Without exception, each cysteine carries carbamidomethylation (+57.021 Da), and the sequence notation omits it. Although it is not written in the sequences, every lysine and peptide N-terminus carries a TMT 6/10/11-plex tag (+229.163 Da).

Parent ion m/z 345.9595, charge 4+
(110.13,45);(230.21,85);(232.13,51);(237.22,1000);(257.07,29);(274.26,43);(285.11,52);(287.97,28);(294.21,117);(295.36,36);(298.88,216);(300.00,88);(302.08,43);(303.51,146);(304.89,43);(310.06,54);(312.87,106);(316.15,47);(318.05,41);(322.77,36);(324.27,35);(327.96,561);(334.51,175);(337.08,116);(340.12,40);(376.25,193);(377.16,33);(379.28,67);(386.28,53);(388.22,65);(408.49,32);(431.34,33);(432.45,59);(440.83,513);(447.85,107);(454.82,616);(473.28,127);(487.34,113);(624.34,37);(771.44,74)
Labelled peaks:
376.25: y1 +K
473.28: y2 +P
237.22: y2++
379.28: y4++ +FH
447.85: y5++ +H
298.88: y5+++
388.22: b2 +TG
487.34: b3 +V
624.34: b4 +H
312.87: b4++
771.44: b5 +F
386.28: b5++
454.82: b6++ +H
303.51: b6+++ or b4-H2O++
110.13: Imm-H
Sequences that fit:
1) TGVHFHPK - very high
Calculated mass: 1379.8079 Da | Precursor mass error: +0.7 ppm | Intensity explained: 55% | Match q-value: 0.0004 | Protein's organism: Homo sapiens | Order not shown by the fragments: T1-G2

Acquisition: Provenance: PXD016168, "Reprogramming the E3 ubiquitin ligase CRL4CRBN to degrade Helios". Source species: Homo sapiens. The sample: run type: fraction series; strain: Jurkat; material: cells; health: T-cell acute lymphoblastic leukemia cell line; time: 4 hours; tmt channels: vehicle (DMSO) x3, ALV1 1 µM, ALV2 1 µM; fraction: 1. Cleavage enzyme: trypsin. Acquired on Orbitrap Fusion Lumos with CID. Fragment masses are of low resolution, good to about 0.5 m/z.